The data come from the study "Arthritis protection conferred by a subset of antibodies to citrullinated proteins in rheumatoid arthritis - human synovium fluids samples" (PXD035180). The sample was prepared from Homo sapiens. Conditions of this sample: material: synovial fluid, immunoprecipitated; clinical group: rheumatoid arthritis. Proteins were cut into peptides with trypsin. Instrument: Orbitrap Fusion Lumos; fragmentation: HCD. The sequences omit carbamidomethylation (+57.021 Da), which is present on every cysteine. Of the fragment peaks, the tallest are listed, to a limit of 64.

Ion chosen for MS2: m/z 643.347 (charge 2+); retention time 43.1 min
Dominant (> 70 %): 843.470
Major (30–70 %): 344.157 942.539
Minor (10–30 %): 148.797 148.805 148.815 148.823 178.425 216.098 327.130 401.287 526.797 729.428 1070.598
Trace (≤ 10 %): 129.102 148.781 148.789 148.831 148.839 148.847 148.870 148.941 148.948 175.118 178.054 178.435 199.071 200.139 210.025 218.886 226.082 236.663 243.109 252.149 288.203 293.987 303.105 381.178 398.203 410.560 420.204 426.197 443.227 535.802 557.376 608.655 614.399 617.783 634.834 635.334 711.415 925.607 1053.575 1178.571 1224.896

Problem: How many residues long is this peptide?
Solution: 12 amino acid residues.

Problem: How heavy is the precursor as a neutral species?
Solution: The value is 1284.679 Da, the product of (m/z − 1.00728) and 2.

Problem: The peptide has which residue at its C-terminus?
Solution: Arginine, R.

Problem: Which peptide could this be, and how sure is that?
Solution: TNQVNS[Formyl]GGVLLR (highly likely)

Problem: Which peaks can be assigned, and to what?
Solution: [(843.470, "y(8)"), (942.539, "y(9)"), (344.157, "b(3)"), (1070.598, "y(10)"), (729.428, "y(7)"), (216.098, "b(2)"), (526.797, "y(10)-H2O 2+"), (401.287, "y(3)"), (327.130, "b(3)-NH3"), (1053.575, "y(10)-NH3"), (288.203, "y(2)"), (614.399, "y(6)"), (443.227, "b(4)"), (175.118, "y(1)"), (557.376, "y(5)"), (635.334, "prec-NH3 2+ isotope"), (535.802, "y(10) 2+"), (634.834, "prec-NH3 2+"), (426.197, "b(4)-NH3"), (711.415, "y(7)-H2O"), (199.071, "b(2)-NH3"), (243.109, "NQ internal")]

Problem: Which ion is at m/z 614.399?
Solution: The signal at m/z 614.399 is annotated y(6): the last 6 residues (GGVLLR), charge 1+.

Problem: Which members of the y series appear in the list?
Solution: y1, y2, y3, y5, y6, y7, y8, y9 and y10.